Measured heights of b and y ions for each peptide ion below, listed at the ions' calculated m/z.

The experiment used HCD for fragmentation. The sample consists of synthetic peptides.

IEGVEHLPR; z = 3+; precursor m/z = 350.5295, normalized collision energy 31
mz 136.589 abund 39 <y2++>
mz 175.119 abund 3389 <y1>
mz 193.132 abund 104 <y3++>
mz 243.134 abund 1702 <b2>
mz 261.661 abund 5454 <y4++>
mz 272.172 abund 10000 <y2>
mz 300.155 abund 199 <b3>
mz 326.182 abund 2856 <y5++>
mz 333.166 abund 1385 <b6++>
mz 375.716 abund 1343 <y6++>
mz 385.256 abund 5820 <y3>
mz 404.227 abund 9023 <y7++>
mz 468.749 abund 6006 <y8++>
mz 522.315 abund 5742 <y4>
mz 528.266 abund 50 <b5>
mz 651.357 abund 4719 <y5>
mz 665.325 abund 752 <b6>
mz 750.426 abund 519 <y6>
mz 807.447 abund 281 <y7>

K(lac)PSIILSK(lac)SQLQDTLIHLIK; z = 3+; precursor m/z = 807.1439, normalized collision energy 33
mz 147.113 abund 3894 <y1>
mz 187.144 abund 620 <y3++>
mz 260.197 abund 2476 <y2>
mz 298.176 abund 6572 <b2>
mz 373.281 abund 2893 <y3>
mz 385.208 abund 3125 <b3>
mz 498.292 abund 4197 <b4>
mz 510.340 abund 9150 <y4>
mz 540.824 abund 1627 <y9++>
mz 549.824 abund 1599 <b9++>
mz 597.366 abund 585 <y10++>
mz 611.376 abund 6768 <b5>
mz 613.853 abund 474 <b10++>
mz 623.424 abund 3579 <y5>
mz 661.396 abund 725 <y11++>
mz 670.395 abund 1322 <b11++>
mz 724.460 abund 9629 <b6>
mz 736.508 abund 2236 <y6>
mz 804.970 abund 635 <y13++>
mz 811.492 abund 3940 <b7>
mz 837.556 abund 3835 <y7>
mz 848.486 abund 524 <y14++>
mz 952.583 abund 10000 <y8>
mz 961.570 abund 948 <y16++>
mz 1011.608 abund 2769 <b8>
mz 1018.112 abund 706 <y17++>
mz 1024.075 abund 849 <b17++>
mz 1080.641 abund 9570 <y9>
mz 1098.641 abund 898 <b9>
mz 1110.154 abund 753 <y19++>
mz 1193.725 abund 6431 <y10>
mz 1226.699 abund 2322 <b10>
mz 1321.784 abund 2461 <y11>
mz 1339.783 abund 767 <b11>
mz 1408.816 abund 3269 <y12>

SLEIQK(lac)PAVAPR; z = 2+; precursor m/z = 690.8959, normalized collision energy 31
mz 175.119 abund 1002 <y1>
mz 201.123 abund 3887 <b2>
mz 272.172 abund 1907 <y2>
mz 305.687 abund 219 <y6++>
mz 330.166 abund 5005 <b3>
mz 343.209 abund 1951 <y3>
mz 405.745 abund 52 <y7++>
mz 443.250 abund 842 <b4>
mz 469.775 abund 386 <y8++>
mz 513.314 abund 276 <y5>
mz 526.317 abund 85 <y9++>
mz 571.309 abund 619 <b5>
mz 610.367 abund 10000 <y6>
mz 647.380 abund 36 <y11++>
mz 771.425 abund 693 <b6>
mz 810.483 abund 3281 <y7>
mz 868.477 abund 22 <b7>
mz 938.542 abund 3633 <y8>
mz 1038.583 abund 74 <b9>
mz 1051.626 abund 1598 <y9>
mz 1180.668 abund 620 <y10>

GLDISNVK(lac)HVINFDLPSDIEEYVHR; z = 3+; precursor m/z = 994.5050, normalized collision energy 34
mz 171.113 abund 1339 <b2>
mz 175.119 abund 1427 <y1>
mz 286.140 abund 3149 <b3>
mz 312.178 abund 1038 <y2>
mz 399.224 abund 432 <b4>
mz 411.246 abund 568 <y3>
mz 473.243 abund 94 <y7++>
mz 486.256 abund 272 <b5>
mz 518.775 abund 164 <b9++>
mz 530.757 abund 173 <y8++>
mz 568.309 abund 182 <b10++>
mz 574.273 abund 134 <y9++>
mz 574.310 abund 1273 <y4>
mz 622.799 abund 2251 <y10++>
mz 624.851 abund 64 <b11++>
mz 679.341 abund 206 <y11++>
mz 681.872 abund 99 <b12++>
mz 699.367 abund 345 <b7>
mz 703.352 abund 1624 <y5>
mz 755.407 abund 161 <b13++>
mz 832.395 abund 2448 <y6>
mz 899.483 abund 278 <b8>
mz 945.479 abund 2207 <y7>
mz 1036.542 abund 1113 <b9>
mz 1042.016 abund 86 <y17++>
mz 1060.506 abund 1354 <y8>
mz 1135.611 abund 1783 <b10>
mz 1142.074 abund 126 <y18++>
mz 1147.538 abund 2358 <y9>
mz 1244.591 abund 10000 <y10>
mz 1248.695 abund 1447 <b11>
mz 1292.146 abund 153 <y21++>
mz 1357.675 abund 1251 <y11>
mz 1362.738 abund 462 <b12>
mz 1472.702 abund 703 <y12>
mz 1509.806 abund 195 <b13>
mz 1619.770 abund 333 <y13>
mz 1624.833 abund 1094 <b14>
mz 1733.813 abund 410 <y14>
mz 1737.917 abund 443 <b15>
mz 1846.897 abund 222 <y15>
mz 1945.965 abund 81 <y16>

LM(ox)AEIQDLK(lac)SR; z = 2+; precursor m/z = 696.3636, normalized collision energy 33
mz 175.119 abund 1879 <y1>
mz 261.127 abund 2849 <b2>
mz 262.151 abund 889 <y2>
mz 332.164 abund 1797 <b3>
mz 461.206 abund 1490 <b4>
mz 462.267 abund 929 <y3>
mz 575.351 abund 2598 <y4>
mz 690.378 abund 2227 <y5>
mz 818.437 abund 5522 <y6>
mz 931.521 abund 4429 <y7>
mz 1060.563 abund 2612 <y8>
mz 1131.600 abund 10000 <y9>
mz 1278.636 abund 334 <y10>

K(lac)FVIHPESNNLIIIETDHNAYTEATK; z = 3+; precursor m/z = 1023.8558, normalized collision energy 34
mz 147.113 abund 1548 <y1>
mz 248.160 abund 2076 <y2>
mz 319.198 abund 1874 <y3>
mz 348.192 abund 4414 <b2>
mz 447.260 abund 7393 <b3>
mz 448.240 abund 577 <y4>
mz 517.749 abund 999 <y9++>
mz 549.288 abund 1537 <y5>
mz 560.344 abund 1350 <b4>
mz 562.790 abund 892 <b9++>
mz 575.262 abund 251 <y10++>
mz 619.812 abund 10000 <b10++>
mz 625.786 abund 890 <y11++>
mz 676.354 abund 5005 <b11++>
mz 690.307 abund 521 <y12++>
mz 697.403 abund 4326 <b5>
mz 712.351 abund 1302 <y6>
mz 732.896 abund 866 <b12++>
mz 746.849 abund 759 <y13++>
mz 783.388 abund 1578 <y7>
mz 789.438 abund 202 <b13++>
mz 803.391 abund 699 <y14++>
mz 859.933 abund 259 <y15++>
mz 897.431 abund 2498 <y8>
mz 923.499 abund 492 <b7>
mz 1010.531 abund 537 <b8>
mz 1018.539 abund 871 <b17++>
mz 1034.490 abund 2727 <y9>
mz 1074.034 abund 275 <y19++>
mz 1087.068 abund 232 <b18++>
mz 1124.573 abund 1316 <b9>
mz 1144.089 abund 570 <b19++>
mz 1149.517 abund 1564 <y10>
mz 1179.608 abund 892 <b20++>
mz 1187.082 abund 1997 <y21++>
mz 1238.616 abund 4126 <b10>
mz 1250.565 abund 2803 <y11>
mz 1255.612 abund 740 <y22++>
mz 1261.140 abund 257 <b21++>
mz 1312.154 abund 375 <y23++>
mz 1351.700 abund 3958 <b11>
mz 1376.185 abund 219 <b23++>
mz 1379.607 abund 3782 <y12>
mz 1464.785 abund 2837 <b12>
mz 1492.691 abund 3745 <y13>
mz 1577.869 abund 1243 <b13>
mz 1605.776 abund 3513 <y14>
mz 1690.953 abund 376 <b14>
mz 1718.859 abund 1174 <y15>
mz 1831.944 abund 185 <y16>

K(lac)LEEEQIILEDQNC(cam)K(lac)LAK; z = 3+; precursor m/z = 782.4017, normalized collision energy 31
mz 147.113 abund 7407 <y1>
mz 218.150 abund 5234 <y2>
mz 314.207 abund 2517 <b2>
mz 331.234 abund 3101 <y3>
mz 443.250 abund 3716 <b3>
mz 471.743 abund 1360 <b7++>
mz 528.285 abund 2174 <b8++>
mz 531.350 abund 2194 <y4>
mz 572.293 abund 2781 <b4>
mz 589.280 abund 426 <y9++>
mz 822.935 abund 121 <y13++>
mz 829.394 abund 10000 <b6>
mz 942.478 abund 9092 <b7>
mz 1055.562 abund 1481 <b8>
mz 1073.041 abund 172 <y17++>
mz 1297.689 abund 442 <b10>
mz 1412.716 abund 508 <b11>

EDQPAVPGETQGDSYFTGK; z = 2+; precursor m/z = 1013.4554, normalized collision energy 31
mz 147.113 abund 211 <y1>
mz 204.134 abund 649 <y2>
mz 245.077 abund 248 <b2>
mz 305.182 abund 302 <y3>
mz 373.135 abund 1667 <b3>
mz 452.250 abund 625 <y4>
mz 470.188 abund 506 <b4>
mz 541.225 abund 2010 <b5>
mz 615.314 abund 154 <y5>
mz 640.294 abund 2318 <b6>
mz 645.286 abund 47 <y12++>
mz 693.812 abund 1158 <y13++>
mz 702.346 abund 828 <y6>
mz 737.346 abund 72 <b7>
mz 743.346 abund 291 <y14++>
mz 817.373 abund 190 <y7>
mz 827.391 abund 439 <y16++>
mz 874.394 abund 318 <y8>
mz 1002.453 abund 203 <y9>
mz 1103.500 abund 551 <y10>
mz 1232.543 abund 167 <y11>
mz 1289.564 abund 226 <y12>
mz 1386.617 abund 10000 <y13>
mz 1485.686 abund 175 <y14>
mz 1556.723 abund 105 <y15>
mz 1653.776 abund 176 <y16>

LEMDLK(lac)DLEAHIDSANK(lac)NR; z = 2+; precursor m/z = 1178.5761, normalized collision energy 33
mz 175.119 abund 10000 <y1>
mz 243.134 abund 6084 <b2>
mz 289.162 abund 2561 <y2>
mz 489.201 abund 2700 <b4>
mz 761.390 abund 7734 <y6>
mz 876.417 abund 5376 <y7>
mz 877.419 abund 4187 <b15++>
mz 989.501 abund 3589 <y8>
mz 1057.513 abund 2439 <y17++>
mz 1126.560 abund 6094 <y9>
mz 1197.597 abund 5283 <y10>
mz 1326.640 abund 3899 <y11>
mz 1554.751 abund 3621 <y13>

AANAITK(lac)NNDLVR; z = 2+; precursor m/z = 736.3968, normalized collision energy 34
mz 143.081 abund 938 <b2>
mz 175.119 abund 5522 <y1>
mz 257.124 abund 8452 <b3>
mz 328.162 abund 3752 <b4>
mz 387.271 abund 933 <y3>
mz 616.341 abund 1199 <y5>
mz 730.384 abund 2448 <y6>
mz 742.409 abund 872 <b7>
mz 930.500 abund 1970 <y7>
mz 1031.548 abund 10000 <y8>
mz 1144.632 abund 3809 <y9>
mz 1215.669 abund 1147 <y10>

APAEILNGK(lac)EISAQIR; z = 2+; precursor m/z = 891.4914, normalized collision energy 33
mz 169.097 abund 4329 <b2>
mz 175.119 abund 1724 <y1>
mz 240.134 abund 2615 <b3>
mz 288.203 abund 473 <y2>
mz 369.177 abund 9175 <b4>
mz 416.262 abund 663 <y3>
mz 482.261 abund 4585 <b5>
mz 487.299 abund 764 <y4>
mz 574.331 abund 2898 <y5>
mz 595.345 abund 1133 <b6>
mz 687.415 abund 1803 <y6>
mz 816.457 abund 2251 <y7>
mz 1016.573 abund 1761 <y8>
mz 1073.595 abund 10000 <y9>

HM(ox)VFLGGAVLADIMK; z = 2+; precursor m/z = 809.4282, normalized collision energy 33
mz 147.113 abund 2693 <y1>
mz 278.153 abund 3118 <y2>
mz 285.102 abund 6221 <b2>
mz 384.170 abund 1422 <b3>
mz 391.237 abund 1564 <y3>
mz 415.205 abund 720 <b8++>
mz 464.739 abund 1390 <b9++>
mz 506.264 abund 1969 <y4>
mz 521.281 abund 460 <b10++>
mz 531.238 abund 1891 <b4>
mz 577.301 abund 1584 <y5>
mz 617.847 abund 1028 <y12++>
mz 644.323 abund 1077 <b5>
mz 690.385 abund 1965 <y6>
mz 701.344 abund 543 <b6>
mz 758.365 abund 370 <b7>
mz 789.454 abund 681 <y7>
mz 829.403 abund 3176 <b8>
mz 860.491 abund 583 <y8>
mz 917.512 abund 1004 <y9>
mz 928.471 abund 3560 <b9>
mz 974.534 abund 5117 <y10>
mz 1041.555 abund 769 <b10>
mz 1087.618 abund 2405 <y11>
mz 1227.619 abund 2128 <b12>
mz 1234.686 abund 10000 <y12>
mz 1333.755 abund 3420 <y13>